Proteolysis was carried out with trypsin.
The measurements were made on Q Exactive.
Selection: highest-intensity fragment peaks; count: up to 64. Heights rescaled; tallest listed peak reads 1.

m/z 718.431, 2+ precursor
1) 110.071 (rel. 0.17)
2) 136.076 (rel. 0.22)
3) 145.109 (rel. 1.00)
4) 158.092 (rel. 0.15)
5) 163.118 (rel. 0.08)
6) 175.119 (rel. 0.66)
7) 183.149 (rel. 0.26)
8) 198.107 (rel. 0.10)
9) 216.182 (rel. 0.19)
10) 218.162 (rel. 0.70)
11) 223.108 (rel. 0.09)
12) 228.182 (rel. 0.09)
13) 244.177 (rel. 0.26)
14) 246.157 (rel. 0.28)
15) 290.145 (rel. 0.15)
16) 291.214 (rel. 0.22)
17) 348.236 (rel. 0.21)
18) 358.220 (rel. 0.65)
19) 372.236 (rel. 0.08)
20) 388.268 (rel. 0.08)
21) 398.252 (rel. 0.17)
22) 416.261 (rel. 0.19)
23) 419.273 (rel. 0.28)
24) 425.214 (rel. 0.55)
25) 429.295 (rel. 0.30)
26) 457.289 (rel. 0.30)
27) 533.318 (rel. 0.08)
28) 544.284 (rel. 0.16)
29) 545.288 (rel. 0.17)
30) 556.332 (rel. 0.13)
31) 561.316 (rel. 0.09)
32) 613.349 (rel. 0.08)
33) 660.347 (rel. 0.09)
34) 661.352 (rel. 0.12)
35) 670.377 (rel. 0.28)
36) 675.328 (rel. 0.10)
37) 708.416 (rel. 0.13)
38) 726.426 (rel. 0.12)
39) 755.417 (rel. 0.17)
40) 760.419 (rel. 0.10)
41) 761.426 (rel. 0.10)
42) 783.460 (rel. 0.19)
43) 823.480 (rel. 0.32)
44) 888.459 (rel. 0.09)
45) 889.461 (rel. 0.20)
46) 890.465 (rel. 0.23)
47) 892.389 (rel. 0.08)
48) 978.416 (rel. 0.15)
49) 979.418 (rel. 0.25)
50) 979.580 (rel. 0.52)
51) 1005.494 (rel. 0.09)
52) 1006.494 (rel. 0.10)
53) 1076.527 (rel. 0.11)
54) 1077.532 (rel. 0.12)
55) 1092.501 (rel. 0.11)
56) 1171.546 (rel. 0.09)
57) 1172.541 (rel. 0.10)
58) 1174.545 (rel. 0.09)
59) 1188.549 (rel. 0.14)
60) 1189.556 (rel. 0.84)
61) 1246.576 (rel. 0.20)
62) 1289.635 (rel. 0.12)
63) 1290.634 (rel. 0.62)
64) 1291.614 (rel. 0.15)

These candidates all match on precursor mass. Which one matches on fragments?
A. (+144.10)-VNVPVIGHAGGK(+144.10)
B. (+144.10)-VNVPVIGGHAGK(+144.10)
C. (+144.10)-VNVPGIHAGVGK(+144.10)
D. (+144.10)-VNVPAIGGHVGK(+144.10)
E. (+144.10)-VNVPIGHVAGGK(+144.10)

Result: B, (+144.10)-VNVPVIGGHAGK(+144.10). b and y ions matched to peaks: 9 for A, 11 for B, 6 for C, 6 for D and 6 for E.

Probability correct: 99%
Interpreted peaks:
* 110.071 = imm H
* 145.109 = whole tag
* 216.182 = a1
* 244.177 = b1
* 291.214 = y1
* 348.236 = y2
* 358.220 = b2
* 419.273 = y3
* 429.295 = a3
* 457.289 = b3
* 556.332 = y4
* 561.316 = internal PVIGGH
* 613.349 = y5
* 670.377 = y6
* 783.460 = y7
* 979.580 = y9